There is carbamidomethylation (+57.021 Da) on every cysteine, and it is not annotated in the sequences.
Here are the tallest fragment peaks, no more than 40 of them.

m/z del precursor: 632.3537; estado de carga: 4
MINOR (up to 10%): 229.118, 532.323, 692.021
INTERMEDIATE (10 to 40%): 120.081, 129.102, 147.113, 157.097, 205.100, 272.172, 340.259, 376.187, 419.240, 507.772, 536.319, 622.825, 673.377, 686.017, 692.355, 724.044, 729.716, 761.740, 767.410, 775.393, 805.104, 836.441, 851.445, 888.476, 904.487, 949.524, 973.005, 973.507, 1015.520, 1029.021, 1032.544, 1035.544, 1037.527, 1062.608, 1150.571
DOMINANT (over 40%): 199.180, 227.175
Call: LLLLEDKTGAHSWILYHFNKK - 99%
Formula: C120H184N30O30; Theoretical neutral mass: 2525.3795 Da; Backbone bonds with an ion: 12 of 20; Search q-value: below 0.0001
Ions assigned:
120.081: Imm-F
129.102: y1-H2O
147.113: y1
199.180: a2
227.175: b2
340.259: b3
536.319: y4
673.377: y5
692.021: y17+++
692.355: y17+++ isotope
729.716: y18+++
767.410: y19+++
805.104: y20+++
836.441: y6
851.445: y14++
949.524: y7
973.005: y16++
973.507: y16++ isotope
1029.021: y17-NH3++
1037.527: y17++
1062.608: y8
Likely interfering peptide: IDFINQTGDLK/2 at m/z 632.33, with b2 229.118, b3 376.187, y7 775.393, y8 888.476, y9 1035.544, y10 1150.571

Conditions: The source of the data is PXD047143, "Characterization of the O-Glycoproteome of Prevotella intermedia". The specimen is from Prevotella intermedia ATCC 25611 = DSM 20706. Conditions of this sample: strain: ATCC 25611. Digested with trypsin. The instrument used was Orbitrap Fusion Lumos.